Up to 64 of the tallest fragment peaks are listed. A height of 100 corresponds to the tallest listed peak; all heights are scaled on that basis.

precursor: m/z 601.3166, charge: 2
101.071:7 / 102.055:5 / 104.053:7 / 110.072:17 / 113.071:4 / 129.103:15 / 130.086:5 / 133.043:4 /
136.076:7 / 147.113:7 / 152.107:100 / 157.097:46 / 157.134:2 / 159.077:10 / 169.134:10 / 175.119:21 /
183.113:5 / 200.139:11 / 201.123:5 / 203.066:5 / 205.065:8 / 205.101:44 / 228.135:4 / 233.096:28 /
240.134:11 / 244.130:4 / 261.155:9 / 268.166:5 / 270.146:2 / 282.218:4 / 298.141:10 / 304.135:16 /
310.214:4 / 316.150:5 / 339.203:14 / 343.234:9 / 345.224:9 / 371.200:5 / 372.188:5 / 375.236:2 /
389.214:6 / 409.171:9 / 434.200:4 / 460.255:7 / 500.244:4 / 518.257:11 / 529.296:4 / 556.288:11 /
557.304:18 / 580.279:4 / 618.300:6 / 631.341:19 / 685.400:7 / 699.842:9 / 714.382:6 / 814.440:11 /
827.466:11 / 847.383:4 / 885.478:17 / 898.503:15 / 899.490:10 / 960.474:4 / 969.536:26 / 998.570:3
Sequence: TMAAK[Crotonyl]LEQNK (99%)
Modified residues: crotonylation on K5
Monoisotopic mass: 1200.6173 Da
Mass error: +1.2 ppm
Bonds covered: 8 of 9
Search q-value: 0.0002
Protein: DNA polymerase I (polA, P00582)
Protein positions: 231-240
Protein's organism: Escherichia coli
Precursor neutral mass: 1200.619 Da
Ions assigned: 205.101 a2, 233.096 b2, 969.536 y8, 631.341 y5, 304.135 b3, 129.103 y1-H2O, 898.503 y7, 339.203 int(AAK[Crotonyl]), 827.466 y6, 518.257 y4, 261.155 y2, 101.071 imm Q, 104.053 imm M, 147.113 y1, 389.214 y3, 130.086 y1-NH3, 372.188 y3-NH3, 102.055 imm E, 500.244 y4-H2O, 244.130 y2-NH3

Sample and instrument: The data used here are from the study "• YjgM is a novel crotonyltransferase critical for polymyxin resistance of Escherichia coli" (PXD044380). The sample is from Escherichia coli. The protein sample was treated with trypsin for digestion. Setup: Q Exactive, HCD.